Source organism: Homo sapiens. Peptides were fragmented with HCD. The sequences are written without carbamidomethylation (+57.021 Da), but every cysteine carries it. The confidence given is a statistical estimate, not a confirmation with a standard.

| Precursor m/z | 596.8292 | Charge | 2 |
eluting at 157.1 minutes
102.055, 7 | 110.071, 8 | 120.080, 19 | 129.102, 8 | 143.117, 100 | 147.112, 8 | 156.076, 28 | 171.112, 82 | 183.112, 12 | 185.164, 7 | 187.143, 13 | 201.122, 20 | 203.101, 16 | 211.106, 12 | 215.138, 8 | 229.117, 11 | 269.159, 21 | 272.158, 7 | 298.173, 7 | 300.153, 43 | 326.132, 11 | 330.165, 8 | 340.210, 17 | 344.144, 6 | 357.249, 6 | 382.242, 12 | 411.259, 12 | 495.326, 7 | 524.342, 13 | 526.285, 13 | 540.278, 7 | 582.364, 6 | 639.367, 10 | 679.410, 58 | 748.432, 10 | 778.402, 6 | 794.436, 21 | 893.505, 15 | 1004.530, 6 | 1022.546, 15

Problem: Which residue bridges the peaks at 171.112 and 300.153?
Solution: Gap of 129.041 observed, consistent with residue mass 129.043 for glutamate (E).

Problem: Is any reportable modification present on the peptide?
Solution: No reportable modification.

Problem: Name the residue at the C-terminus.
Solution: H, that is, histidine.

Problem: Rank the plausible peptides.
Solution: AVEVDPSLLLH [99%]

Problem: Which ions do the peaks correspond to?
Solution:
- 143.12: a2
- 171.11: b2
- 679.41: y6
- 300.15: b3
- 156.08: y1
- 794.44: y7
- 269.16: y2
- 201.12: int SL
- 340.21: y6++
- 1022.55: y9
- 893.51: y8
- 524.34: int PSLLL
- 411.26: int PSLL
- 183.11: int SL-H2O
- 382.24: y3
- 211.11: int VE-H2O
- 229.12: int VE
- 326.13: int EVD-H2O
- 110.07: imm(H)
- 102.06: imm(E)
- 495.33: y4
- 298.17: int PSL
- 272.16: a3
- 582.36: y5
- 344.14: int EVD
- 1004.53: y9-H2O

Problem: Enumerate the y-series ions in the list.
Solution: y1, y2, y3, y4, y5, y6, y7, y8 and y9.

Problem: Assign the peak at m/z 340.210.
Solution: m/z 340.210 is identified as y6++, representing the last 6 residues (PSLLLH), charge 2+.

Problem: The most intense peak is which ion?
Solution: m/z 143.117 is assigned as a2, that is, the first 2 residues (AV), charge 1+, minus CO.

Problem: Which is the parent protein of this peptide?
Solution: Death domain-containing protein CRADD (CRADD, P78560), residues 186 to 196.